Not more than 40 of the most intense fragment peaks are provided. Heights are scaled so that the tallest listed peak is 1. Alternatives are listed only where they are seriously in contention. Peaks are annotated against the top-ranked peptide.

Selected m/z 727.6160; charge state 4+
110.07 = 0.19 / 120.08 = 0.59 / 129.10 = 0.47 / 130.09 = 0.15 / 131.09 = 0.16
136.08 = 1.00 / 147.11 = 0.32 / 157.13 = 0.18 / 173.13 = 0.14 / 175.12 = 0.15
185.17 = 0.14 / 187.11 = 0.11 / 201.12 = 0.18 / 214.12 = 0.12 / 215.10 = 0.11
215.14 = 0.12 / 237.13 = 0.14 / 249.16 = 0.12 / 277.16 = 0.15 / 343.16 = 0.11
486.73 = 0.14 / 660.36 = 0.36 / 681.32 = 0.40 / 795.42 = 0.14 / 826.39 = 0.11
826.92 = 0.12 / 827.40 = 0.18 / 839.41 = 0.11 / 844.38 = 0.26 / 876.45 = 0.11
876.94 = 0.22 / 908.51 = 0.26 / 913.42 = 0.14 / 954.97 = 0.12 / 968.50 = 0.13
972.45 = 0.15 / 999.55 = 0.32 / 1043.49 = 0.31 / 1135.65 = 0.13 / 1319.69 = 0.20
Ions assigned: 147.11 y1; 795.42 y6; 908.51 y7; 1135.65 y9; 826.92 y13^2; 876.45 y14^2; 968.50 y16^2; 237.13 b2; 681.32 b6; 844.38 b7; 972.45 b8; 486.73 b8^2; 1043.49 b9; 129.10 y1-H2O; 130.09 y1-NH3; 1319.69 y10-H2O; 660.36 y10-H2O^2; 826.39 b7-H2O; 173.13 int. TV-CO; 187.11 int. VD-CO; 201.12 int. TV; 215.10 int. VD; 249.16 int. LY-CO; 277.16 int. LY; 110.07 imm(H); 136.08 imm(Y); 876.94 y14^2 isotope
Sequence: VHTVEDYQAIVDAEW(+15.99)NILYDKLEK, 35%

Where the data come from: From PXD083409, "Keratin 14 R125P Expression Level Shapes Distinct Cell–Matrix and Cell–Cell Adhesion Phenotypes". The sample derives from Homo sapiens. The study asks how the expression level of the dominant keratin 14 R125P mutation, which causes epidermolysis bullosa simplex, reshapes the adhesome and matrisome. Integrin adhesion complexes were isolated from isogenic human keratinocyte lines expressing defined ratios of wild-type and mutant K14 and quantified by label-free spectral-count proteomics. Recorded for this sample: material: integrin adhesion complexes from keratinocytes; time: 72 h culture; extract: DTBP-crosslinked integrin adhesion complex isolation, in-gel trypsin digestion. Cleavage enzyme: trypsin. Acquisition was done on Q Exactive HF.